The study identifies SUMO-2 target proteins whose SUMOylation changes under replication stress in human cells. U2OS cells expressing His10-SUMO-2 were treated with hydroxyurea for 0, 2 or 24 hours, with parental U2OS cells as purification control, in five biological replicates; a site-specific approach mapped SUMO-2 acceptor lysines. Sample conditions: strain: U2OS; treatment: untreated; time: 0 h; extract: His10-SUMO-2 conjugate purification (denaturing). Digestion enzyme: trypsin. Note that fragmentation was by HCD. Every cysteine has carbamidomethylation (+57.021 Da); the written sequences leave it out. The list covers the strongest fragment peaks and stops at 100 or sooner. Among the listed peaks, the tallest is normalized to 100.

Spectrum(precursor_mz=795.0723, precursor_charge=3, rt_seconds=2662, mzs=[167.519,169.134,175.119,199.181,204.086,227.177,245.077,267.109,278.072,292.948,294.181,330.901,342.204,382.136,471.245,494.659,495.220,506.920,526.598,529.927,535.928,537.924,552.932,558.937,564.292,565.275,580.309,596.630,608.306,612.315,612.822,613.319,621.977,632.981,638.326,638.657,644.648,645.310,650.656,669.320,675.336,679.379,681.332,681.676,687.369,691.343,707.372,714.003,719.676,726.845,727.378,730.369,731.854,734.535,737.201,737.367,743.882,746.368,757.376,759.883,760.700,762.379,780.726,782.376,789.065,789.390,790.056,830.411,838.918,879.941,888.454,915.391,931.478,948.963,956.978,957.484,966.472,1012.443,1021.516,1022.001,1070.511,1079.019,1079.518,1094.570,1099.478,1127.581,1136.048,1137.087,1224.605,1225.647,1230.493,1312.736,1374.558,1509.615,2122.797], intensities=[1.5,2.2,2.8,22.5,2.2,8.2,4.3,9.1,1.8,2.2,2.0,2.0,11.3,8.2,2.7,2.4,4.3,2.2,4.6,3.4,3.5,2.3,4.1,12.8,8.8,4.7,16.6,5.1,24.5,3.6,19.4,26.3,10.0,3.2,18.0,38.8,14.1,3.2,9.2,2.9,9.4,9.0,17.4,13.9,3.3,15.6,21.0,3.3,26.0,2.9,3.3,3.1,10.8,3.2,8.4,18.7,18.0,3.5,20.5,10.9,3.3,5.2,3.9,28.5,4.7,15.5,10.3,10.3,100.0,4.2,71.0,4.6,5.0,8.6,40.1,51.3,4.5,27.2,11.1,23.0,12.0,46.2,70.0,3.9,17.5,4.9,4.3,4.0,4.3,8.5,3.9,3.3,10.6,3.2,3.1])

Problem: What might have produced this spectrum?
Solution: LLDEHVLTCTNRHLYQNTR, 99%

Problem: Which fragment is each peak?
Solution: y1 at 175.119, a2 at 199.181, b2 at 227.177, b3 at 342.204, DEH internal at 382.136, b4 at 471.245, LDEH internal at 495.220, a5 at 580.309, b5 at 608.306, a6 at 679.379, y5 at 681.332, b6 at 707.372, y17+++ at 719.676, y11++ at 731.854, y18+++ at 757.376, y12++ at 782.376, prec-H2O+++ at 789.065, prec-NH3+++ at 789.390, y13-NH3++ at 830.411, y13++ at 838.918, y14-NH3++ at 879.941, y14++ at 888.454, y7 at 931.478, y15++ at 956.978, y15++ M+1 at 957.484, y17-NH3++ at 1070.511, y17++ at 1079.019, y17++ M+1 at 1079.518